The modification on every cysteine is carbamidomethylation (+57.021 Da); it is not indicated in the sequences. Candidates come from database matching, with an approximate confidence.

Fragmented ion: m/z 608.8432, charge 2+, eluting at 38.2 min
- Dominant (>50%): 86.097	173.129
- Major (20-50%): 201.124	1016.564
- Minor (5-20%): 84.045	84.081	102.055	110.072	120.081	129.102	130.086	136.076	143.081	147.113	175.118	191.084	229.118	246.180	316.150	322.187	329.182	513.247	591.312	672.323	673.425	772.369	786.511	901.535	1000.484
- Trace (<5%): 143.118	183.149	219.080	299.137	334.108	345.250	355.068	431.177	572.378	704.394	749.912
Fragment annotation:
immonium K-17: 84.081
immonium L/I: 86.097
y1-18: 129.102
y1-17: 130.086
y1: 147.113
a2: 173.129
b2: 201.124
int LD: 229.118
y2: 246.180
b3: 316.150
int LTN: 329.182
y3: 345.250
b4: 431.177
y5: 572.378
y6: 673.425
y7: 786.511
y8: 901.535
y9: 1016.564
Candidate: SLDDLTNLVVK
Confidence: 0.99
Other contenders: nothing close
Formula: C53H93N13O19
Error: +0.6 ppm
Bond coverage: 8 of 10
Source protein: Insulin-degrading enzyme (IDE, P14735)
Protein positions: 263-273
Species: Homo sapiens
Neutral mass: 1215.672 Da

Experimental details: The sample derives from Homo sapiens. Conditions of this sample: run type: fraction series; strain: Hep3B; material: cells; health: hepatocellular carcinoma; method: Q Exactive, data-dependent LC-MS/MS; fraction: fraction 8. Fragmentation mode: HCD.